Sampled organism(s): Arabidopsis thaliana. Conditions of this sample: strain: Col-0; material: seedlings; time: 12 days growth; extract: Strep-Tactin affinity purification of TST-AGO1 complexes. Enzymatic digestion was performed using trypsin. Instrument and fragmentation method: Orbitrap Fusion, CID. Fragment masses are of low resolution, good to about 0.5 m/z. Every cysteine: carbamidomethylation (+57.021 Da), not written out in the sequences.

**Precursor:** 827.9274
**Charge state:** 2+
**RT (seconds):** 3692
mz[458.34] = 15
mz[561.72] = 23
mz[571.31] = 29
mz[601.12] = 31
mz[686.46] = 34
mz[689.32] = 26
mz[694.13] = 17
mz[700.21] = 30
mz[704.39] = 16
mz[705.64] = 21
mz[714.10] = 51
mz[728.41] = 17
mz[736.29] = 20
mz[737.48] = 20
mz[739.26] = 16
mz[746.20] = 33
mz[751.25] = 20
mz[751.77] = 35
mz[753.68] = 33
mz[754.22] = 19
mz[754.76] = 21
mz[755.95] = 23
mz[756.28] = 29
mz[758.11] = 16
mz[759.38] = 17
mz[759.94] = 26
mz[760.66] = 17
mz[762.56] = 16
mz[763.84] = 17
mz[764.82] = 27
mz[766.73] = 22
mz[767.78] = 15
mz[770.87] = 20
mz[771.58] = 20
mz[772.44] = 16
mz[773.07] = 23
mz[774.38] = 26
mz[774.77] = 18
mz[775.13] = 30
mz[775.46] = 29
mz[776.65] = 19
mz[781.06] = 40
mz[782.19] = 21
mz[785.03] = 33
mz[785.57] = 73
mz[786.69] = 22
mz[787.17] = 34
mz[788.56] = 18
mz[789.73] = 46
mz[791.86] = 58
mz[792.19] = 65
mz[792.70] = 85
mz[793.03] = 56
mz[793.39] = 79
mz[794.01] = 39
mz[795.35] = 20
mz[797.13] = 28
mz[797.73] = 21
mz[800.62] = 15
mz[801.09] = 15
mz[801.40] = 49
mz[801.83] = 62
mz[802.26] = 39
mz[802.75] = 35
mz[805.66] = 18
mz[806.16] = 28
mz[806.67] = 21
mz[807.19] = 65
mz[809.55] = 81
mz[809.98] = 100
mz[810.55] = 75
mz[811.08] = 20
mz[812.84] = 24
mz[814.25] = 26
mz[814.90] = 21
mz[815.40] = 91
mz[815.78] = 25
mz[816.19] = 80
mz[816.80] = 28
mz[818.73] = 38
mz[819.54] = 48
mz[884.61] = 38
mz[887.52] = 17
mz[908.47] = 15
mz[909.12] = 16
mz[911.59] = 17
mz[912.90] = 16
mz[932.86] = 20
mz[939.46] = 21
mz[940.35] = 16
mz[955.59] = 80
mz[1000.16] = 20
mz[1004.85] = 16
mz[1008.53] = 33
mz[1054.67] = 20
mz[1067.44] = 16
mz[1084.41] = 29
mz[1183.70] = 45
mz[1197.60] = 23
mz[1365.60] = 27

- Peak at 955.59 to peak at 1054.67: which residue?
  A residue mass of 99.07, that of valine (V), matches the observed gap of 99.08.

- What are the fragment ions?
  {"y4": 458.34, "y5": 571.31, "b5": 601.12, "y6": 686.46, "b6": 700.21, "b7": 771.58, "y7": 785.57, "y7 iso1": 786.69, "prec-H2O++": 818.73, "y8": 884.61, "y9": 955.59, "y10": 1054.67, "b10": 1084.41, "y11": 1183.70, "b11": 1197.60}

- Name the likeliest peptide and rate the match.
  CPDVEVAVVDISVPR, very strong, 99%

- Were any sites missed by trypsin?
  No, none.